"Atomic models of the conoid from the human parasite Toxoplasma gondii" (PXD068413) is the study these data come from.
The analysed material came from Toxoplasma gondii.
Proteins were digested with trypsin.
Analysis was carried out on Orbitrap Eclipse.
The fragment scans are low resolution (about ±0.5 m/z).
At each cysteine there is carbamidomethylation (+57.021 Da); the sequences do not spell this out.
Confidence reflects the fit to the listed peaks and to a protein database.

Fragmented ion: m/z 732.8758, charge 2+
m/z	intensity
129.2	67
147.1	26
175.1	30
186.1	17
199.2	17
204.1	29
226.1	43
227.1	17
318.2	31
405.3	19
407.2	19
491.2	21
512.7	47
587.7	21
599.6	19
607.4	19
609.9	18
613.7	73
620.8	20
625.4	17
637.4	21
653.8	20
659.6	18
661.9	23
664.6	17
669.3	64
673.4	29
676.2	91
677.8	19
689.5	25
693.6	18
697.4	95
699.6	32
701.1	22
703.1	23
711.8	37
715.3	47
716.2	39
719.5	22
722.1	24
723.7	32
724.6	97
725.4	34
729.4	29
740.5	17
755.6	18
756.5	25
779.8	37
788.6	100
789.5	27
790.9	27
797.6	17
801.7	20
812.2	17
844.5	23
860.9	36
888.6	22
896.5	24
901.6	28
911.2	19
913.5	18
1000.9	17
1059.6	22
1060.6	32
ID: SYRPGDVITASNGK [99%]
Modified residues: none
Chemical formula: C62H101N19O22
Matched intensity: 22%
Cleavages seen: 8 of 13
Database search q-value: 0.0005
Species: Toxoplasma gondii
Measured neutral mass: 1463.737 Da
Order not shown by the fragments: Y2-R3, P4-D6, V7-I8, T9-A10
Labelled peaks: 129.2 -> y1-18, 147.1 -> y1, 186.1 -> y2-18, 204.1 -> y2, 318.2 -> y3, 405.3 -> y4, 407.2 -> b3, 673.4 -> y7-17, 676.2 -> b6, 689.5 -> y13(2+), 723.7 -> precursor-18(2+), 888.6 -> b8, 1060.6 -> b10